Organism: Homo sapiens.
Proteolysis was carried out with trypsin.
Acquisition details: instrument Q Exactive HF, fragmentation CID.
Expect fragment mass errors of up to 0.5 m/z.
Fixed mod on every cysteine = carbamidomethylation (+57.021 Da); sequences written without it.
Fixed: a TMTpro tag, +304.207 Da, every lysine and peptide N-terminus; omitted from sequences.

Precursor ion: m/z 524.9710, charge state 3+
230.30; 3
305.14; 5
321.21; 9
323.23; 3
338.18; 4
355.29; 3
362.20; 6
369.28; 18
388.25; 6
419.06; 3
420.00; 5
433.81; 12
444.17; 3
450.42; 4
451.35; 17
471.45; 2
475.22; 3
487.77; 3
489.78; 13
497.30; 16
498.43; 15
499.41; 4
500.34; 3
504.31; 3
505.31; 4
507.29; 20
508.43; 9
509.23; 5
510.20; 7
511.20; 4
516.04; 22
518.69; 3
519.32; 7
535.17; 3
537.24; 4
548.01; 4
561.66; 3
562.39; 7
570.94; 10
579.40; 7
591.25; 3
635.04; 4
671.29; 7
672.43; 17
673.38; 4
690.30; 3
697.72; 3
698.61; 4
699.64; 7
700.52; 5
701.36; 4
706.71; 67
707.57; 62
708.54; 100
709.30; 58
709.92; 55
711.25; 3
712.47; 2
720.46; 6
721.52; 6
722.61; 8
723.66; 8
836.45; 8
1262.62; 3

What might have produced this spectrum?
RFEEQQK
Posterior probability: 98%

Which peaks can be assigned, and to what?
b3(2+) 369.28
y1 451.35
b4(2+) 433.81
y4 836.45
y2 579.40
b3-NH3 720.46
y4(2+) 419.06

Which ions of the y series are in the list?
y1, y2 and y4.

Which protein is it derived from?
Zinc finger CCHC domain-containing protein 8 (ZCCHC8, Q6NZY4), residues 122 to 128.

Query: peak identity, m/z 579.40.
The ion observed at m/z 579.40 is y2. It represents the last 2 residues (QK), charge 1+.